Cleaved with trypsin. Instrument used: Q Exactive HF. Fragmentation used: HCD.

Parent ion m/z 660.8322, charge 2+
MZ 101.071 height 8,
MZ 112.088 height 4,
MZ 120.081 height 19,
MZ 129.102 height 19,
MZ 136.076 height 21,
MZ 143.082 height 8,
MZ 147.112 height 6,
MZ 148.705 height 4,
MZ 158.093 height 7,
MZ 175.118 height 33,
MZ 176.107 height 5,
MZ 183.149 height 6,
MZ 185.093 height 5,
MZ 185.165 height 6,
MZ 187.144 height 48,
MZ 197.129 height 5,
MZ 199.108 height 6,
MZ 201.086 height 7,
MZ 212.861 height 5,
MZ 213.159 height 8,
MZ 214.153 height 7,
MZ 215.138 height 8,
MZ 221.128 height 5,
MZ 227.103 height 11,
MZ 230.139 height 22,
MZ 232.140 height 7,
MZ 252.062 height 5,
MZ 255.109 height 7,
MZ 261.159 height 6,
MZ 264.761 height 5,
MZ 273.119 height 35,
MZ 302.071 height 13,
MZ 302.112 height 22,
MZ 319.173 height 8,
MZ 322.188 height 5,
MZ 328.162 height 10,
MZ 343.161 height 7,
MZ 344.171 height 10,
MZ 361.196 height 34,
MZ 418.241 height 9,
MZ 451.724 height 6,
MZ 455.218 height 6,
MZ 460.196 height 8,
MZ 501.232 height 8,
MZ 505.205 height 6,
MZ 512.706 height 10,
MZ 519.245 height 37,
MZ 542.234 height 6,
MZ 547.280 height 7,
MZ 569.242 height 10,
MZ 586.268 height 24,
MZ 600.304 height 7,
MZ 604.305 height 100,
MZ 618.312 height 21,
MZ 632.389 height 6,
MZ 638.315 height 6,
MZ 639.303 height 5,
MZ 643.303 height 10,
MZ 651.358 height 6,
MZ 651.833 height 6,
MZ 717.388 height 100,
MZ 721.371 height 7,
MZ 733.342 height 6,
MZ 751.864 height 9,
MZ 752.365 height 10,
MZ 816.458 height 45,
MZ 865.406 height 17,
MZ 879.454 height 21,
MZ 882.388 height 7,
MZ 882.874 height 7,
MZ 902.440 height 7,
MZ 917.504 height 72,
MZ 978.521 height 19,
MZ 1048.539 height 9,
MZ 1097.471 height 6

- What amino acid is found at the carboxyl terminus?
  Arginine, R.

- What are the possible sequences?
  {"ASNMTVIGEVSGR": "high"}

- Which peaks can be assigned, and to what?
  * 112.088 = R-NH3 immonium
* 158.093 = y1-NH3
* 175.118 = y1
* 185.165 = int(VI-CO)
* 213.159 = int(VI)
* 232.140 = y2
* 255.109 = b3-H2O
* 273.119 = b3
* 319.173 = y3
* 418.241 = y4
* 505.205 = b5
* 547.280 = y5
* 586.268 = b6-H2O
* 604.305 = y6
* 651.833 = precursor-H2O++
* 717.388 = y7
* 816.458 = y8
* 917.504 = y9
* 1048.539 = y10

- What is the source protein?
  Ribose-phosphate pyrophosphokinase (prs, A0A3Q8C8F5, Liquorilactobacillus hordei), residues 205 to 217.

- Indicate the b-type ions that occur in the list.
  b3 and b5.

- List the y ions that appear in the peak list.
  y1, y2, y3, y4, y5, y6, y7, y8, y9 and y10.

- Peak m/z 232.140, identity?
  The m/z 232.140 peak is y2, meaning the last 2 residues (GR), charge 1+.